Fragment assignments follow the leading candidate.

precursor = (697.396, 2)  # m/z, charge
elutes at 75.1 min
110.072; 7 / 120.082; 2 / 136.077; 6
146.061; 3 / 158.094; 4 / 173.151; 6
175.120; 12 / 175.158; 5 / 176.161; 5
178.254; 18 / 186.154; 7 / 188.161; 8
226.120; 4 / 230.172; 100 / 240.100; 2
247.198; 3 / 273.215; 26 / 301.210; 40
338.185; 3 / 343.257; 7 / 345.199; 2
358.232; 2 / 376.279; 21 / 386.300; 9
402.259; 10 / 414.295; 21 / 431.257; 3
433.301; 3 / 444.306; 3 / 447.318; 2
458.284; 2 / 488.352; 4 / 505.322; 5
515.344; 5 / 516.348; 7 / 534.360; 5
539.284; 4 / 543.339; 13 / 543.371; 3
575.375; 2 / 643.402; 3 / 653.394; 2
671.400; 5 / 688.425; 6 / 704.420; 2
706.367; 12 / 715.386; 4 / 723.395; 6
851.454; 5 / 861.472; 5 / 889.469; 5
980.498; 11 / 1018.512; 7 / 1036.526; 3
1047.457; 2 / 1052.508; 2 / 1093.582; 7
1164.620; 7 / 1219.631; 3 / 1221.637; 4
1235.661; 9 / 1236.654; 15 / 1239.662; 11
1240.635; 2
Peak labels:
376.279: y1
505.322: y2
723.395: y3
851.454: y4
980.498: y5
1093.582: y6
301.210: b1
414.295: b2
543.339: b3
671.400: b4
889.469: b5
1018.512: b6
706.367: y3-NH3
653.394: b4-H2O
273.215: a1
386.300: a2
515.344: a3
643.402: a4
861.472: a5
230.172: cleaved tag
Potential peptides:
  [+229.1629]-AIEQW[+31.9898]EK[+229.1629] (prob. 0.90)
Modified residues: a TMT 6/10/11-plex tag on the N-terminus, dioxidation on W5 and a TMT 6/10/11-plex tag on K7 | Calculated mass: 1392.7655 Da | Intensity explained: 58% | Bond coverage: 6 of 6 | Protein's organism: Desulfitobacterium hafniense | Residues the ladder does not order: none

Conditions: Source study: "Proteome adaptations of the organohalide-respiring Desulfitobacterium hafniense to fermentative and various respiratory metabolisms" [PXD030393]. The sample was sourced from Desulfitobacterium hafniense DCB-2. Sample conditions: strain: DCB-2; material: cells; extract: OFF-Gel peptide fraction; fraction: 02. Proteins were subjected to digestion with trypsin. Mass spectrometer Orbitrap Fusion Lumos, fragmentation HCD.